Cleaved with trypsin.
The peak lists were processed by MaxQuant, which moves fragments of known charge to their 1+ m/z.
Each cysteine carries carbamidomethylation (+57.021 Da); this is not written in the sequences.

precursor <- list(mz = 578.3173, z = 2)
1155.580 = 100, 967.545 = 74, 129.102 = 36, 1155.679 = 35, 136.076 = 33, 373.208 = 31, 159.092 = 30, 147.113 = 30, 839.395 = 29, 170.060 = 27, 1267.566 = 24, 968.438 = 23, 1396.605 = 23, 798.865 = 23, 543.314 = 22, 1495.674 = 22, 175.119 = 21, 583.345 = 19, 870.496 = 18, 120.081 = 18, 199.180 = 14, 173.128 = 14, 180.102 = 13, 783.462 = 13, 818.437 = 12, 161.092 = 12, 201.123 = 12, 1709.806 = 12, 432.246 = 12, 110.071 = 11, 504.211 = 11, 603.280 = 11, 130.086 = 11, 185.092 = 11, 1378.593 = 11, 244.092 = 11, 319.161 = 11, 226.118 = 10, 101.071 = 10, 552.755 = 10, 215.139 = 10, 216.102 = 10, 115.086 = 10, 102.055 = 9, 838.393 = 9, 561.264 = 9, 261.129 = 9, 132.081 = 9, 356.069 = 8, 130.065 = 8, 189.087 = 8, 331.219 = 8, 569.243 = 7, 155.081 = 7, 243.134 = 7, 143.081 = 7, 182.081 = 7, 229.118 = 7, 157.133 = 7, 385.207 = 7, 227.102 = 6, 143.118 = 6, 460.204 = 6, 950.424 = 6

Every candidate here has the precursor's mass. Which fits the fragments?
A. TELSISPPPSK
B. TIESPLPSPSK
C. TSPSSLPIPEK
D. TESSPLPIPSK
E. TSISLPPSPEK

Answer: C

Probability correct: 99%
Annotated peaks: 967.545 y9, 129.102 y1-H2O, 373.208 y3, 147.113 y1, 583.345 y5, 870.496 y8, 783.462 y7, 161.092 a2, 130.086 y1-NH3, 102.055 imm. E, 189.087 b2, 385.207 int(PSSL), 460.204 b5